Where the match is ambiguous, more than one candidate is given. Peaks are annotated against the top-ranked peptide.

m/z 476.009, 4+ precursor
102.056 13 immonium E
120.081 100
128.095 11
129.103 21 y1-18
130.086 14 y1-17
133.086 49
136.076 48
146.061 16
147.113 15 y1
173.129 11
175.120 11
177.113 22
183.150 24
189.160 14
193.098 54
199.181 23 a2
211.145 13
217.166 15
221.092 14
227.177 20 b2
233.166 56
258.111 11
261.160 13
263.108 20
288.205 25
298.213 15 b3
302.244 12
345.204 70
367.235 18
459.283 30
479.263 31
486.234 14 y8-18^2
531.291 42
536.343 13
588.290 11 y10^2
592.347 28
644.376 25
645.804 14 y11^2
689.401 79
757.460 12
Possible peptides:
- LIALSIDSVEDHLAW[Trp->Kynurenin]SK: very weak
Measured neutral mass: 1900.007 Da

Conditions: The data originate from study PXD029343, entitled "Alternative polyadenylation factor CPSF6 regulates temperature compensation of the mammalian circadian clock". The sample originates from Homo sapiens. Sample conditions: strain: U-2 OS; material: cells. Digestion of the proteins employed trypsin. How were the spectra acquired? On Q Exactive HF, using HCD.